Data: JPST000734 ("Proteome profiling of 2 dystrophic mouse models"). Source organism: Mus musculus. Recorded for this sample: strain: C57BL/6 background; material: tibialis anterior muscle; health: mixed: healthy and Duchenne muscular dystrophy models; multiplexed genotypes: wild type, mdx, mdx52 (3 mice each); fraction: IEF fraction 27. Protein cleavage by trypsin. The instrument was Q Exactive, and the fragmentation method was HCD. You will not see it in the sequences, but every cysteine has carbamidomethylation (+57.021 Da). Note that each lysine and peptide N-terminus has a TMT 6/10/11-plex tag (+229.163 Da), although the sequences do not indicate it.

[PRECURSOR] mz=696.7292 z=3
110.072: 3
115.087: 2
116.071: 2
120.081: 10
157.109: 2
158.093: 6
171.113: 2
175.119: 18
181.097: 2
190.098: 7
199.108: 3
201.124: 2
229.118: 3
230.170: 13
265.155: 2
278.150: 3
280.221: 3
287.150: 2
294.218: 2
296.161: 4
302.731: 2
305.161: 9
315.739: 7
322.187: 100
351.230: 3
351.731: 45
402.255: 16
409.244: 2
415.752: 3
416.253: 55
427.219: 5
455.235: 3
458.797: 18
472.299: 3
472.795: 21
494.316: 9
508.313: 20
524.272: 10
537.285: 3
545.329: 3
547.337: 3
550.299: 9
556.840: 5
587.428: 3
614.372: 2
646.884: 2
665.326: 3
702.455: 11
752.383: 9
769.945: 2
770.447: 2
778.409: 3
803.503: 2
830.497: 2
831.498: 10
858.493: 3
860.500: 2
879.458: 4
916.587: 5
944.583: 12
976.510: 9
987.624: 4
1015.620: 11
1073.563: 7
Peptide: KDELAPPTLDLDFR (near certain, 99%)
Monoisotopic mass: 2087.1669 Da
Backbone bonds with an ion: 12 of 13
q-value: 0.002
Source protein: Titin (Ttn, A2ASS6)
Protein positions: 18601-18614
Organism: Mus musculus
Order taken from the database: L11-D12
Annotation: 120.081: imm. F, 157.109: y1-18, 158.093: y1-17, 171.113: internal PT-28, 175.119: y1, 181.097: internal PT-18, 199.108: internal PT, 201.124: internal LD-28, 229.118: internal LD, 230.170: cleaved tag, 278.150: internal PPT-18, 294.218: b1(2+), 296.161: internal PPT, 305.161: y2-17, 322.187: y2, 351.731: b2(2+), 409.244: internal PPTL, 416.253: b3(2+), 427.219: internal PTLD, 472.795: b4(2+), 508.313: b5(2+), 524.272: internal PPTLD, 537.285: y9(2+), 550.299: y4, 556.840: b6(2+), 587.428: b1, 646.884: b8-18(2+), 665.326: y5, 702.455: b2, 769.945: b10(2+), 770.447: b10(2+) iso1, 778.409: y6, 803.503: a3, 831.498: b3, 879.458: y7, 916.587: a4, 944.583: b4, 976.510: y8, 987.624: a5, 1015.620: b5, 1073.563: y9